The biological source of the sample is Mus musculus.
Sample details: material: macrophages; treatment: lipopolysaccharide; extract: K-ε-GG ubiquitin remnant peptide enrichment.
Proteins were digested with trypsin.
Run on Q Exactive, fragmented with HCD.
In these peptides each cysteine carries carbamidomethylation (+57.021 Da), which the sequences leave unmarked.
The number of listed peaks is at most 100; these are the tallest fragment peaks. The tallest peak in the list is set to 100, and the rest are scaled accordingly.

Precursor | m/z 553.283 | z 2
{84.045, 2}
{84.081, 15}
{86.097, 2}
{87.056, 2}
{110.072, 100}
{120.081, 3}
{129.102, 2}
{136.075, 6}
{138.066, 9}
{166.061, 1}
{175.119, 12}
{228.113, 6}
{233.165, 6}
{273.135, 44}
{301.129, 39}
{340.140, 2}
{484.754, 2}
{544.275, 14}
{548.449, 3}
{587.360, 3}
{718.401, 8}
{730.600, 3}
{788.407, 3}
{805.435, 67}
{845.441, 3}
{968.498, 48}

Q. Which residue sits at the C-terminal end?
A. Arginine, written R.

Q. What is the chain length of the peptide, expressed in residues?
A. It has 8 residues.

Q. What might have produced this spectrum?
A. HYSMK[+114.0429]VAR
Match probability: 0.99

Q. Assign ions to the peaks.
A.
imm. H 110.072
y6+ 805.435
y7+ 968.498
a2+ 273.135
b2+ 301.129
precursor-H2O++ 544.275
y1+ 175.119
y5+ 718.401
imm. Y 136.075
y4+ 587.360
y6-NH3+ 788.407
y7++ 484.754

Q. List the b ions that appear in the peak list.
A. b2.

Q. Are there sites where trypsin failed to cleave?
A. Missed sites: 0.

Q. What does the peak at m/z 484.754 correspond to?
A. For m/z 484.754, the assignment is y7++: the last 7 residues (YSMKVAR), charge 2+.